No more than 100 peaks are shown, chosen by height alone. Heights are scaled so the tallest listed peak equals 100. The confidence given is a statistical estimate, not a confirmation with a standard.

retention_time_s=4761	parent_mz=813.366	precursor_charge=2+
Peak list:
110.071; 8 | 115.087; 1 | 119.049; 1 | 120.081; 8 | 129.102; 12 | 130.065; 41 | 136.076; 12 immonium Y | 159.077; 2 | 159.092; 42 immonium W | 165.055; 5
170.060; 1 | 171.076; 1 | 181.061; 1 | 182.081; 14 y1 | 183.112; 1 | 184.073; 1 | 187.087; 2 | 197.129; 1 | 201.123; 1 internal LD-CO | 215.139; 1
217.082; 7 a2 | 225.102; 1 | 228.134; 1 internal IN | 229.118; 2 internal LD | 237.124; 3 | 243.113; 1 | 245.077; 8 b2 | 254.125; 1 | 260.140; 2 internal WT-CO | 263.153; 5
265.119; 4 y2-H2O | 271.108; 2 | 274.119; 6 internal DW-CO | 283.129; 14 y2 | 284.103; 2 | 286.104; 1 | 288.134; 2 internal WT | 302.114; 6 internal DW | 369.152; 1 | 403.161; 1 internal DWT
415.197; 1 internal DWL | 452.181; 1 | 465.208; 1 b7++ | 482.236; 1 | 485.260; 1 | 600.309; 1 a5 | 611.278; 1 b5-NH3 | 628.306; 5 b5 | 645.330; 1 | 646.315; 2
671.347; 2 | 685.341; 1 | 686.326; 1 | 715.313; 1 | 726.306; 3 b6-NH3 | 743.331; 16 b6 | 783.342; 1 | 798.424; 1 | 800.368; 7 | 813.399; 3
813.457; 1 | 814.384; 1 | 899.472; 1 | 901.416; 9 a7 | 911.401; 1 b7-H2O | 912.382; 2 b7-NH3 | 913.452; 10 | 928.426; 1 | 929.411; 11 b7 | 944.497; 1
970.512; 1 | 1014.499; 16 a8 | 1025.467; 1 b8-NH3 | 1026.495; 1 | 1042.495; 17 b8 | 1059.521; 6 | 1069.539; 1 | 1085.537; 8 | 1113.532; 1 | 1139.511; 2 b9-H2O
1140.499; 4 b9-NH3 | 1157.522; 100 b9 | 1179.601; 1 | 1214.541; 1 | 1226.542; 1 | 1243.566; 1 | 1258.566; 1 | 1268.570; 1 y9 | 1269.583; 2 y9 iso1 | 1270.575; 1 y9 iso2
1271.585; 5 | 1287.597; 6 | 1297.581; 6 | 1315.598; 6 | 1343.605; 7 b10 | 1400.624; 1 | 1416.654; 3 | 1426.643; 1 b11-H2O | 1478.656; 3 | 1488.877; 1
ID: DEINRDWLDWTY (0.99)
Molecular formula: C74H100N18O24 | Monoisotopic mass: 1624.7158 Da | Share of listed intensity explained: 62% | Bond coverage: 9 of 11 | From protein: Homocysteine-responsive endoplasmic reticulum-resident ubiquitin-like domain member 1 protein (HERPUD1, Q15011) | Residues: 258-269 | Observed mass: 1624.717 Da | Order not shown by the fragments: D1-E2, N4-R5

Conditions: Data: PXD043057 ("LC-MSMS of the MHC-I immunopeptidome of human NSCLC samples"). The sample was obtained from Homo sapiens. Experimental condition: material: lung tumor tissue; clinical group: non-small cell lung carcinoma; extract: MHC class I immunoprecipitation (W6/32), eluted peptides. A protease was not used on the sample before the peptides were measured. Instrument for these spectra: orbitrap.